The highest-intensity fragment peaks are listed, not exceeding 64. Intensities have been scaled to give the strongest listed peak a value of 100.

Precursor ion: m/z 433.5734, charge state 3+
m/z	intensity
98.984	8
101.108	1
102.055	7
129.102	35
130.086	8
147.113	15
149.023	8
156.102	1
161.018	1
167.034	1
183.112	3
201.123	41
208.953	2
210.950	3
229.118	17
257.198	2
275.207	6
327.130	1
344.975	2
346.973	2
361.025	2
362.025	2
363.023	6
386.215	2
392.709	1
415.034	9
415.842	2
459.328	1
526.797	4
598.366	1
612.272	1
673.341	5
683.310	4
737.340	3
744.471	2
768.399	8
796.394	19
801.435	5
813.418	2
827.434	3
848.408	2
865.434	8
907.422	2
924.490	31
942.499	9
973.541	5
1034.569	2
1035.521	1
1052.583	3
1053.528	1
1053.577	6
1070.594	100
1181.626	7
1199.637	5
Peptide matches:
#1 VEPNDREALKK, probability 0.99
Modified residues: none | Calculated mass: 1297.6990 Da | Bond coverage: 7 of 10 | Protein: Thermosome subunit (ths, A0A2K5AQY0) | Position in protein: 146-156 | Organism: Candidatus Nitrosocaldus | Observed mass: 1297.698 Da | Stretches of unproven order: N4-D5, R6-E7, A8-L9
Labelled peaks:
101.11,imm(K)
102.06,imm(E)
129.10,y1-18
130.09,y1-17
147.11,y1
201.12,a2
229.12,b2
257.20,y2-18
275.21,y2
327.13,int PND
459.33,y4
526.80,y9-18^2+
612.27,int PNDRE
683.31,int PNDREA
744.47,y6
973.54,y8
1052.58,y9-18
1053.58,y9-17
1070.59,y9
1181.63,y10-18
1199.64,y10

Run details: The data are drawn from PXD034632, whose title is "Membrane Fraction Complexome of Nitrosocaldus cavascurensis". Sample organism: Candidatus Nitrosocaldus cavascurensis. Sample details: material: cell membrane fraction; medium: freshwater medium with 1 mM ammonium chloride and 1 mM pyruvate; setting: bioreactor batch culture at 68 °C, pH 7.0; extract: n-dodecyl-beta-D-maltoside solubilized membrane proteins, blue-native PAGE gel bands. Proteins were proteolysed with trypsin. Analysis was carried out on Q Exactive HF. Multiply charged fragments may be listed at their singly charged m/z, since the data were charge-deconvoluted.